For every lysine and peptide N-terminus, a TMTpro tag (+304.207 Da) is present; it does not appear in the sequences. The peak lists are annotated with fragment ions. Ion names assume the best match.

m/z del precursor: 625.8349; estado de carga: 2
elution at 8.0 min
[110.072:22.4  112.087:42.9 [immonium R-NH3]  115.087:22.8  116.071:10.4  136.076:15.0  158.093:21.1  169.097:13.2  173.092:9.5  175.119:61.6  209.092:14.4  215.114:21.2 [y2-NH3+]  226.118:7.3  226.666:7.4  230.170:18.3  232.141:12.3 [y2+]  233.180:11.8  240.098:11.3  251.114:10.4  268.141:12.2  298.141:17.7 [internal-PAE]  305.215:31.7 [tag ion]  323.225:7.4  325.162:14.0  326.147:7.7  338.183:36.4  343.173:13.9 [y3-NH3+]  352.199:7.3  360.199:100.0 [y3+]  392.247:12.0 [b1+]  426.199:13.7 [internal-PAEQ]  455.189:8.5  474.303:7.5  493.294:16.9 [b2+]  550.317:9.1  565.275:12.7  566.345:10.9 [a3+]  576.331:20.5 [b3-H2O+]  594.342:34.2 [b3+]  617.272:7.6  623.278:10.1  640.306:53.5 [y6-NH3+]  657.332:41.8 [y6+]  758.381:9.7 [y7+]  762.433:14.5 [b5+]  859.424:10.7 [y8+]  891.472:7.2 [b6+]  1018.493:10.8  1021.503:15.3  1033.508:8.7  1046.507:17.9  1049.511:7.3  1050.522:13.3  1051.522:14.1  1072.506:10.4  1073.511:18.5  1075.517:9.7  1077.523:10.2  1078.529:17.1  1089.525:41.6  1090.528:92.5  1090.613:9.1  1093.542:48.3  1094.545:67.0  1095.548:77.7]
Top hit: STTPAEQRG
Reliability: 99%
Modified residues: only the fixed ones
Share of listed intensity explained: 35%
Backbone bonds with an ion: 6 of 8
Residues the ladder does not order: P4-A5, R8-G9

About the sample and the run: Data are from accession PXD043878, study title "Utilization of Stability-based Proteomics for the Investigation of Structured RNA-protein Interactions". The biological source of the sample is Homo sapiens. Sample details: strain: LNCaP; material: nuclear lysate. Proteins were digested with trypsin. Tandem mass spectra were obtained on Orbitrap Exploris 480 by means of HCD fragmentation.